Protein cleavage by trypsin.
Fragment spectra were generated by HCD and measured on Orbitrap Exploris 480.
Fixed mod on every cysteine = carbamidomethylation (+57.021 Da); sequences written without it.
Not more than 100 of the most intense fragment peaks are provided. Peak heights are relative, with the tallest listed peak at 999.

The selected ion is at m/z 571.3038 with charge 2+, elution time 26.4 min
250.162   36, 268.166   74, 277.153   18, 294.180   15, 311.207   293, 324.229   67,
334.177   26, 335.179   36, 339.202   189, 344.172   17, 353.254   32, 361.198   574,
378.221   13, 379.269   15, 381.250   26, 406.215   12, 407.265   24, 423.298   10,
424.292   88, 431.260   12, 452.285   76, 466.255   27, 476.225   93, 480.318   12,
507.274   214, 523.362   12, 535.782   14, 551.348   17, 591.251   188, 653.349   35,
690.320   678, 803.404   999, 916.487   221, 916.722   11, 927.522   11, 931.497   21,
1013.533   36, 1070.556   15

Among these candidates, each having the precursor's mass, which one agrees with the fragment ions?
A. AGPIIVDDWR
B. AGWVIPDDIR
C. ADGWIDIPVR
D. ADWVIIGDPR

A
b and y ion matches: 13 for A, 4 for B, 2 for C and 2 for D.

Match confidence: 0.99
Marked peaks: int GPI at 268.166, a4 at 311.207, int PII at 324.229, b4 at 339.202, y2-NH3 at 344.172, y2 at 361.198, int GPII at 381.250, int PIIV at 423.298, a5 at 424.292, b5 at 452.285, y3 at 476.225, y8++ at 507.274, a6 at 523.362, y9++ at 535.782, b6 at 551.348, y4 at 591.251, int PIIVDD at 653.349, y5 at 690.320, y6 at 803.404, y7 at 916.487, y8 at 1013.533, y9 at 1070.556